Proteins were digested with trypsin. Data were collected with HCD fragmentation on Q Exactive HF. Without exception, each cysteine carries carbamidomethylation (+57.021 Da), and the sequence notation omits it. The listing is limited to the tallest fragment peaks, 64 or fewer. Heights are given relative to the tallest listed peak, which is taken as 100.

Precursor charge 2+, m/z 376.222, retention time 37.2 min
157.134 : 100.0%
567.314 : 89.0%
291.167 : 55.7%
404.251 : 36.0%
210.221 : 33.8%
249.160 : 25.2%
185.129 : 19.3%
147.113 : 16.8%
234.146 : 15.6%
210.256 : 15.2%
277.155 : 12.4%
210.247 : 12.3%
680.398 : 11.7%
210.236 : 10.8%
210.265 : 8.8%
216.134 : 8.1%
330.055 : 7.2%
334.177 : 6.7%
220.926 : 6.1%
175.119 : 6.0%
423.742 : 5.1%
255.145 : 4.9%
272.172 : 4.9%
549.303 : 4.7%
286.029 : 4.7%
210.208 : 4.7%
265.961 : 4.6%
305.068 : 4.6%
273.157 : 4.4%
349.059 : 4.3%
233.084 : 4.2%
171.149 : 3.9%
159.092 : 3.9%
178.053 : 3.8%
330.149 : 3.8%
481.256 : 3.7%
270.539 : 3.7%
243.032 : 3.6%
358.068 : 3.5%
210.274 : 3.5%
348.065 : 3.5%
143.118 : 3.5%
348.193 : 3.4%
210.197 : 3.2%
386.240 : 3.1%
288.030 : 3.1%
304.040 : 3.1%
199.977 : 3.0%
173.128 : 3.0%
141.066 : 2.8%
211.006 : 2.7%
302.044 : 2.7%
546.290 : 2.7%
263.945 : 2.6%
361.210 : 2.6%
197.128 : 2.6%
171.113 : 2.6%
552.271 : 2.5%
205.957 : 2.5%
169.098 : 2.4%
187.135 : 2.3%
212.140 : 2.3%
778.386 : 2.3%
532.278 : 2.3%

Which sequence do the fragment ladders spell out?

At charge 2+, a precursor m/z of 376.222 gives a neutral mass of 750.429 Da.

y ions: C-terminus first, starting mass water plus a proton (19.018):
y1 147.113: +128.095 = K
y2 234.146: +87.033 = S
y3 291.167: +57.021 = G
y4 404.251: +113.084 = L/I
y5 567.314: +163.063 = Y
y6 680.398: +113.084 = L/I
End of the y ladder to MH+: 71.04 = A

Series: b; read from: N-terminus; start: a proton (1.007):
b2 185.129: +184.122 = maybe A + L/I; order not shown
b3 348.193: +163.064 = Y

Peptide match ALYLGSK; calc. mass 750.428 Da. Telling L from I takes more than these masses.

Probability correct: 0.99
Annotated peaks:
143.118 → int(LG-28)
147.113 → y1
157.134 → a2
171.113 → int(LG)
185.129 → b2
216.134 → y2-18
234.146 → y2
249.160 → int(LY-28)
273.157 → y3-18
277.155 → int(LY)
291.167 → y3
334.177 → int(YLG)
348.193 → b3
386.240 → y4-18
404.251 → y4
549.303 → y5-18
567.314 → y5
680.398 → y6